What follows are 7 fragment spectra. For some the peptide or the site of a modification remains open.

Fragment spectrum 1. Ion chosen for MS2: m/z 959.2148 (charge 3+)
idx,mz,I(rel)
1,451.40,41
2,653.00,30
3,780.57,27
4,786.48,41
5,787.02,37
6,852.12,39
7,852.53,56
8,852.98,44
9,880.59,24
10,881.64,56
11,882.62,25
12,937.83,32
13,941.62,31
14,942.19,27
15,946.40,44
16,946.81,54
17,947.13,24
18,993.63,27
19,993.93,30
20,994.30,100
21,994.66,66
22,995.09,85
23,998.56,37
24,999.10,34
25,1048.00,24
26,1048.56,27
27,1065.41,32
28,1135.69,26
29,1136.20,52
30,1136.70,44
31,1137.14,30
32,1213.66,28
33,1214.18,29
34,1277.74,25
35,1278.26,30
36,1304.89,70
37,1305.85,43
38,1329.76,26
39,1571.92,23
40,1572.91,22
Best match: VETGILRPGMVVTFAPVNITTEVK[+304.2054]
Chance of being right: 60%
Peak identities: y9 at 1304.89 | y6 at 994.66 | y5 at 881.64 | b11-NH3 at 1136.70 | y9 M+1 at 1305.85 | y1 at 451.40 | b15²⁺ at 786.48 | b18²⁺ at 941.62 | y9²⁺ at 653.00 | b23²⁺ at 1213.66 | y4 at 780.57 | b20²⁺ at 1048.56 | b11-H2O at 1135.69 | y5 M+1 at 882.62 | b15 at 1571.92 | b15 M+1 at 1572.91

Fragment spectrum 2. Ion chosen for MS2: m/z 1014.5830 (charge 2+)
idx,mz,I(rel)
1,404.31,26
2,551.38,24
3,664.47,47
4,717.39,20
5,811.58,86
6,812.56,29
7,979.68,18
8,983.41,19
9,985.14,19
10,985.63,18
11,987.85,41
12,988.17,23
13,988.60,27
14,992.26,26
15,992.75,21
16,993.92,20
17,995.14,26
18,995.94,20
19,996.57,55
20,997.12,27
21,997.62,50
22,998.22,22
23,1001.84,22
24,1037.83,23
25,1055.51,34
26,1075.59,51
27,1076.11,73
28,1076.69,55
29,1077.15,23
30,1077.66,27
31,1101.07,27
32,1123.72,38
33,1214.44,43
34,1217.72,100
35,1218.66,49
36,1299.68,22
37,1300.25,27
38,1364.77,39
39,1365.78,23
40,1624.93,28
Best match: [+304.2054]-VFIFPPSDEQLK[+304.2054]
Chance of being right: 50%
Peak identities: y8 at 1217.72 | b4 at 811.58 | y8 M+1 at 1218.66 | b3 at 664.47 | y9 at 1364.77 | b4 M+1 at 812.56 | y11 at 1624.93 | b1 at 404.31 | b2 at 551.38 | y9 M+1 at 1365.78

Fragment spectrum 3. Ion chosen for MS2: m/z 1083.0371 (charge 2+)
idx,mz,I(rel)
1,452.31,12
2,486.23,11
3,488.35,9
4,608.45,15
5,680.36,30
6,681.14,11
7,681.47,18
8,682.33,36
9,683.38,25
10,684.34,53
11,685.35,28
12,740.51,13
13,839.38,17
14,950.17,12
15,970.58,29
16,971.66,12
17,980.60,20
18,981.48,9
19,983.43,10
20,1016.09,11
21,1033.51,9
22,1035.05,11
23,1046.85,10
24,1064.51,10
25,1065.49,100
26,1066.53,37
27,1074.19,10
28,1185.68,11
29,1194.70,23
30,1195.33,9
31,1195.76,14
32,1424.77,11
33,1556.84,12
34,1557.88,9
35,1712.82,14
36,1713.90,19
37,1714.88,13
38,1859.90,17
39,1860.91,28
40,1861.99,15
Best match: [+304.2054]-FGVEQDVDMVFASFIR via the M+1 peak
Chance of being right: 55%
Peak identities: y8 at 970.58 | b8 at 1194.70 | b6 at 980.60 | y15 M+1 at 1713.90 | b14-NH3 at 1859.90 | b3 at 608.45 | y15 at 1712.82 | y6 at 740.51 | y13 at 1556.84 | b1 at 452.31 | y8 M+1 at 971.66 | b10 at 1424.77 | b6 M+1 at 981.48 | y13 M+1 at 1557.88

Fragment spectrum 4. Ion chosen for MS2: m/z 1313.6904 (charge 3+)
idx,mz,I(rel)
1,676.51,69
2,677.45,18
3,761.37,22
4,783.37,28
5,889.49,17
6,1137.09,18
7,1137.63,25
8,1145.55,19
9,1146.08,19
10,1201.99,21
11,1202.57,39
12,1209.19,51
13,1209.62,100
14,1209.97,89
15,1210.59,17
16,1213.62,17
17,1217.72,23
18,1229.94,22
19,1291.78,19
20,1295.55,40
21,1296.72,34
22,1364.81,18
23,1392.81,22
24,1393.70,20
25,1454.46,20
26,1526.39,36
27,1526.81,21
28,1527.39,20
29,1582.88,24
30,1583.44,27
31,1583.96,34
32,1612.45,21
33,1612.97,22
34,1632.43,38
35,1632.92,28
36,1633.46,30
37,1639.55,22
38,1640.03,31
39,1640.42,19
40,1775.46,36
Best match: [+304.2054]-TAFDEAIAELDTLNEESYK[+304.2054]DSTLIMQLLR via the M+1 peak
Chance of being right: 50%
Not ruled out: [+304.2054]-TAFDEAIAELDTLN[+0.9840]EESYK[+304.2054]DSTLIMQLLR (prob. 5%)
The extra dalton could be deamidation or an isotope peak.
Peak identities (best match): b24²⁺ at 1640.03 | b23²⁺ at 1583.44 | y18²⁺ at 1229.94 | b22²⁺ or y24-H2O²⁺ at 1526.81

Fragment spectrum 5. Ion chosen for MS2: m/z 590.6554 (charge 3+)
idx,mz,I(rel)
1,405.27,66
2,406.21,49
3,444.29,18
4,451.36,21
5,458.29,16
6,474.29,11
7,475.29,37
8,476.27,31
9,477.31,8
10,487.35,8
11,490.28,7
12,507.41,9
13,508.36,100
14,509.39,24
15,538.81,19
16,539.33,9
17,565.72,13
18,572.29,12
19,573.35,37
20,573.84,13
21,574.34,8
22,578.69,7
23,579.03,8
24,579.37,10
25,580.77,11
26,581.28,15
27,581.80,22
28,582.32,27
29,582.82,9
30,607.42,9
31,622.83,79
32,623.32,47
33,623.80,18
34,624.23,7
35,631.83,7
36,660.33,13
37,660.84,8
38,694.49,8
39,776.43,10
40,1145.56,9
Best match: [+304.2054]-DAVEDLESVGK[+304.2054]
Chance of being right: 85%
Peak identities: y2 at 508.36 | b9-H2O²⁺ at 622.83 | b8-H2O²⁺ at 573.35 | y2 M+1 at 509.39 | y1 at 451.36 | b7²⁺ at 538.81 | b10²⁺ at 660.33 | b3-H2O at 572.29 | b6²⁺ at 474.29 | b8-H2O at 1145.56 | y3 at 607.42 | y4 at 694.49 | y2-H2O at 490.28

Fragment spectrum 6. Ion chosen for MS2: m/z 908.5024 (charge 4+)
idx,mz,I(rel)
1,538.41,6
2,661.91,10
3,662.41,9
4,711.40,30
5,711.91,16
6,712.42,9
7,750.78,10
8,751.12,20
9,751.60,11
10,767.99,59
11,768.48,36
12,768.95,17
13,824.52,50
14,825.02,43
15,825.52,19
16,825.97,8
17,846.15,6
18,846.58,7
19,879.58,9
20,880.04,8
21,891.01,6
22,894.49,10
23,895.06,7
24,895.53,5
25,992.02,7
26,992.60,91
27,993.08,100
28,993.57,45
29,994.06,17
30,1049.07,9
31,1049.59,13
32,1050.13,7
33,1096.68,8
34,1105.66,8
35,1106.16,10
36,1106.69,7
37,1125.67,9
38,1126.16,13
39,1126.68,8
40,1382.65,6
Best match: [+304.2054]-HIADLAGNPEVILPVPAFNVIN[+0.9840]GGSHAGNK[+304.2054]
Chance of being right: 35%
Not ruled out: [+304.2054]-HIADLAGNPEVILPVPAFN[+0.9840]VINGGSHAGNK[+304.2054] (prob. 10%); [+304.2054]-HIADLAGNPEVILPVPAFNVINGGSHAGN[+0.9840]K[+304.2054] (prob. 10%)
The peaks do not settle the modification site.
Peak identities (best match): y17²⁺ at 992.60 | b12²⁺ at 767.99 | b13²⁺ at 824.52 | b11²⁺ at 711.40 | y15²⁺ at 894.49 | b10²⁺ at 661.91 | y18²⁺ at 1049.07 | y19²⁺ at 1105.66 | b8 at 1096.68

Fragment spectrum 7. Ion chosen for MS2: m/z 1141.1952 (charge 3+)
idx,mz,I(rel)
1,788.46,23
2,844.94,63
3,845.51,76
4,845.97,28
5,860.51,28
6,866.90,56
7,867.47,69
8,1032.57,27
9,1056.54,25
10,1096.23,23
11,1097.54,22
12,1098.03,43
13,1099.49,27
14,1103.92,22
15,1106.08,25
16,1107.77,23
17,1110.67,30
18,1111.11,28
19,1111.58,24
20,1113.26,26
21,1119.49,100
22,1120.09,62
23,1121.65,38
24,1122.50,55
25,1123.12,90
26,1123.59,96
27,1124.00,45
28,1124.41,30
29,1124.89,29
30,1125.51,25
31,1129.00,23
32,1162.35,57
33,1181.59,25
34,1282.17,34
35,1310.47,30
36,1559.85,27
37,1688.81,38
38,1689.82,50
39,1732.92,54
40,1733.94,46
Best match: no peptide assigned

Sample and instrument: Origin (species): Mus musculus. The study asks whether bank vole prion protein (BVPrP), a near-universal prion acceptor, has a different protein interaction network than mouse PrP in brain. Brains of knock-in mice expressing BVPrP, wild-type mice and PrP knockout controls were crosslinked in vivo by formaldehyde perfusion, PrP complexes were immunoprecipitated, and interactomes were compared by iTRAQ-labelled mass spectrometry. Transcardiac 2% formaldehyde perfusion crosslinking; brain lysate immunoprecipitation with anti-PrP Fab (HuM-D18) beads; acid elution, TCEP reduction, 4-vinylpyridine alkylation, trypsin digestion, iTRAQ 8-plex labelling, C18 cleanup; LC-MS/MS on Orbitrap Fusion. The sample: material: brain; treatment: in vivo formaldehyde crosslinking (transcardiac perfusion); extract: anti-PrP immunoprecipitation eluate (HuM-D18 Fab), tryptic peptides. The proteins underwent trypsin digestion. Spectra were acquired by CID fragmentation; the instrument was Orbitrap Fusion. Fragments were measured at unit resolution, so match them within 0.5 m/z.